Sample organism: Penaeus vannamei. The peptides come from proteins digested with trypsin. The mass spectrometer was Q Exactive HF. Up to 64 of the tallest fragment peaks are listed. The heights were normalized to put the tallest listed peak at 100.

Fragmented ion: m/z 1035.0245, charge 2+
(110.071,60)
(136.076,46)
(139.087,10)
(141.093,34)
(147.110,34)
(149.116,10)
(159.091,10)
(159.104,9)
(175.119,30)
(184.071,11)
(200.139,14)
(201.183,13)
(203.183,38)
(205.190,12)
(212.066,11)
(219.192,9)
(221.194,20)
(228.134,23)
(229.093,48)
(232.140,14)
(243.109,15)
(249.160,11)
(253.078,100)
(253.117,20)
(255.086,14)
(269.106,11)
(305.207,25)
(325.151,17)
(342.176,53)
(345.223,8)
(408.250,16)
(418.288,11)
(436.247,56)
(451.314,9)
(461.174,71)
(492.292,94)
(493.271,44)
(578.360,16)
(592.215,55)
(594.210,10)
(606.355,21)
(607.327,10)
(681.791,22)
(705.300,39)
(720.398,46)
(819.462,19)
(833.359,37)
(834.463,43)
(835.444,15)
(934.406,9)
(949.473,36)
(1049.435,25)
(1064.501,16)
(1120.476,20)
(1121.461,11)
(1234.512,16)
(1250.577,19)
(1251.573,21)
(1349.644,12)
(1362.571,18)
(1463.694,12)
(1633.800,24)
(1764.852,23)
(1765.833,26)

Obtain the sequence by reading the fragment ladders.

The 2+ precursor ion, m/z 1035.0245, has neutral mass 2068.034 Da.

y series (read from the C-terminus; start 19.018, water plus a proton):
y1 175.119: +156.101 = R
y2 232.140: +57.021 = G
y3 345.223: +113.083 = L/I
y4 492.292: +147.069 = F
y5 607.327: +115.035 = D
y ion 949.473: +342.146 = a gap that this step does not resolve
y ion 1064.501: +115.028 = D
y ion 1250.577: +186.076 = W
y ion 1463.694: +213.117 = a gap consistent with G + R, or N + V
y ion 1633.800: +170.106 = a gap consistent with A + V, or G + L/I
Gap from the last y ion to MH+: 435.24 = M with the terminal +304.21

b ladder as read from the N-terminus, with a proton (1.007) as the base:
b1 436.247: +435.240 = M with the terminal +304.21
b2 493.271: +57.024 = G
b3 606.355: +113.084 = L/I
b4 720.398: +114.043 = N
b5 819.462: +99.064 = V
b ion 1349.644: +530.182 = a gap that this step does not resolve

b 1349.644 plus y 949.473 differs from the neutral mass plus two protons by 229.07 = a gap consistent with D + N
b 1349.644 plus y 607.327 differs from the neutral mass plus two protons by 113.08 = L/I

The steps fix [iTRAQ8plex]-MGLNVWD{229.07}LDFLGR, where a mass stands for residues that they leave open. Leu and Ile weigh the same, so both are written L.

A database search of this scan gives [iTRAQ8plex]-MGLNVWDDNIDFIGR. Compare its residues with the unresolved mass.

229.07: DN, 229.070 by calculation
Peptide mass: 2068.035 Da (calculated).

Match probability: 0.99
Annotated peaks: 175.12 is y1, 232.14 is y2, 345.22 is y3, 492.29 is y4, 607.33 is y5, 949.47 is y8, 1064.50 is y9, 1250.58 is y10, 1463.69 is y12, 1633.80 is y14, 436.25 is b1, 493.27 is b2, 606.36 is b3, 720.40 is b4, 819.46 is b5, 1349.64 is b9, 408.25 is a1, 578.36 is a3, 159.09 is Imm-W, 1251.57 is y10 isotope